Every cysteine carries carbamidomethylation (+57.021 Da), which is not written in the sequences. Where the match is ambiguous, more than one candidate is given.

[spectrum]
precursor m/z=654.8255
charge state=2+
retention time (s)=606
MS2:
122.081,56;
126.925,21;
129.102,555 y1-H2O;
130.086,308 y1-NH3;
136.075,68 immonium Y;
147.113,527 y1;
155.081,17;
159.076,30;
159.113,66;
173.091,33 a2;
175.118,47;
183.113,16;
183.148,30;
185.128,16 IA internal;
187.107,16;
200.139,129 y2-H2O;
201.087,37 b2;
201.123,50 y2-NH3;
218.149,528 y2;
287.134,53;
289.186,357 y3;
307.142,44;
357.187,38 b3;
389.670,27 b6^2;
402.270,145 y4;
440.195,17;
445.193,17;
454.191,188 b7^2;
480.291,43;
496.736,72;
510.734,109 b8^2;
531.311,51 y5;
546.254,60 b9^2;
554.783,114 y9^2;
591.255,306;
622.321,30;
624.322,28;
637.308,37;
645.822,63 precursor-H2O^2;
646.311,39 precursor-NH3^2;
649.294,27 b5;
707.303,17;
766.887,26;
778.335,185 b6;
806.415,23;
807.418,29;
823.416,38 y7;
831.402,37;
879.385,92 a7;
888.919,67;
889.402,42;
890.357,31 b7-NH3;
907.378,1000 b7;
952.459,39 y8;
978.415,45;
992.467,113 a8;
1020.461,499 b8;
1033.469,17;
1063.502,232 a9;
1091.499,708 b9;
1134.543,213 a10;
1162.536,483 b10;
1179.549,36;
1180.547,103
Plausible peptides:
  AEREYEEIAAK, very strong
Monoisotopic mass: 1307.6357 Da; Precursor mass error: +0.5 ppm; Cleavages seen: 9 of 10; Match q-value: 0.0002; Organism: Stylophora pistillata

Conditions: The origin of the sample is Stylophora pistillata. The study asks how two pocilloporid corals, Stylophora pistillata and Pocillopora damicornis, adjust their proteomes to ocean acidification. Colonies were kept for about two months in seawater at control (~480 ppm), moderate (~940 ppm) or high (~2800 ppm) pCO2, and whole-body tissue was analysed by label-free quantitative proteomics with three or more replicates per species and treatment. Enzyme: trypsin. Tandem mass spectra were obtained by HCD.